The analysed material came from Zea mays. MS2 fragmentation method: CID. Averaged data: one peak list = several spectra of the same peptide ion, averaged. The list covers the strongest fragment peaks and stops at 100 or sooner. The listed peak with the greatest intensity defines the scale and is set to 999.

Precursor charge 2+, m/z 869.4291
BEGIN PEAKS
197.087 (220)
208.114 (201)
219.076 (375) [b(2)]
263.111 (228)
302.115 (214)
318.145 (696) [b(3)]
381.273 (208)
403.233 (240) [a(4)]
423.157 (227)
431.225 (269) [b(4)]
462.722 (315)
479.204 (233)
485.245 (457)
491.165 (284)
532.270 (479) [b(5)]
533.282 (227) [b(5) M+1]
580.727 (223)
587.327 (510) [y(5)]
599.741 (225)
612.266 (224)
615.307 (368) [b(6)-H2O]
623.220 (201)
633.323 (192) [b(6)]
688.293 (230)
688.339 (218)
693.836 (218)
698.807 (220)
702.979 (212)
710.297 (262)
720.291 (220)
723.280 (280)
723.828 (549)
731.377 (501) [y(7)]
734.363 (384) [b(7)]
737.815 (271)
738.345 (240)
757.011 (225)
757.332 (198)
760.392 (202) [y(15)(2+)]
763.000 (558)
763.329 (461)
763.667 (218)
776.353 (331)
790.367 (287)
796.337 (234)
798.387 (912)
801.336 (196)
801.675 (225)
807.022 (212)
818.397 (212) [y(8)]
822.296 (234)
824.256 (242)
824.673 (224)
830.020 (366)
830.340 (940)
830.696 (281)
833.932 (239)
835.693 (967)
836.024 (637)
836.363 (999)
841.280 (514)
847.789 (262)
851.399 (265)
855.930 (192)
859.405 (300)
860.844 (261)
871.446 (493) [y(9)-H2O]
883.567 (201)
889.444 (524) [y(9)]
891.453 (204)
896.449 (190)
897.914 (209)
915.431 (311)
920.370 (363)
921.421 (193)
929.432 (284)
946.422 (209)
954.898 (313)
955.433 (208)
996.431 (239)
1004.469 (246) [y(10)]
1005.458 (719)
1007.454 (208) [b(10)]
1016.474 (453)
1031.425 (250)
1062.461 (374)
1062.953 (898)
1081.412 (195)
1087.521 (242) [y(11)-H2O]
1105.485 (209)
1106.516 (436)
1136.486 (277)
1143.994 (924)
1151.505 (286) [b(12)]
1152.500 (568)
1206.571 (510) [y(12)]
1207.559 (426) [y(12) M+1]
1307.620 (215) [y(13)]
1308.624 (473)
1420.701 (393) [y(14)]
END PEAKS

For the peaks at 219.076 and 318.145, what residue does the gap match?
The interval measures 99.069 and matches valine (V), residue mass 99.068.

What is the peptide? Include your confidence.
M[Oxidation]AVITTTDASGSPLAMR, probability 0.99